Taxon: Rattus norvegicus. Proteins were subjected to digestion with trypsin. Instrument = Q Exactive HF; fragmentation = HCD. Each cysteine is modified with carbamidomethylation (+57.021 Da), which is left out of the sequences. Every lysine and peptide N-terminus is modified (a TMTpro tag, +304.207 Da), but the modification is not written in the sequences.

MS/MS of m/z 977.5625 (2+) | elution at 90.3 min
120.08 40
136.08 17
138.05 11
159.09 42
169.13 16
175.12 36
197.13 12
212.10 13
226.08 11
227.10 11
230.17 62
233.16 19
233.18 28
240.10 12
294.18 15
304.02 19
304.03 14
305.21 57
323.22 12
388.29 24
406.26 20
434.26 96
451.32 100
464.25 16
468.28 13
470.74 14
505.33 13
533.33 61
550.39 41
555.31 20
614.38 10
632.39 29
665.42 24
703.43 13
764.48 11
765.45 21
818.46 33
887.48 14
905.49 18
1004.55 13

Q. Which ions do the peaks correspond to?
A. [(451.32, "y1 +K"), (550.39, "y2 +V"), (665.42, "y3 +D"), (764.48, "y4 +V"), (434.26, "b1 +E"), (533.33, "b2 +V"), (632.39, "b3 +V"), (703.43, "b4 +A"), (818.46, "b5 +D"), (905.49, "b6 +S"), (1004.55, "b7 +V"), (614.38, "b3-H2O"), (887.48, "b6-H2O"), (406.26, "a1"), (505.33, "a2"), (159.09, "immonium W"), (305.21, "whole tag")]

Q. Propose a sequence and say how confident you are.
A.
1) EVVADSVWVDVK: 99%

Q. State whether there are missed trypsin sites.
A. Missed cleavages: none.

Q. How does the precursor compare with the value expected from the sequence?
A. The error is +1.9 ppm, given a calculated m/z of 977.5607.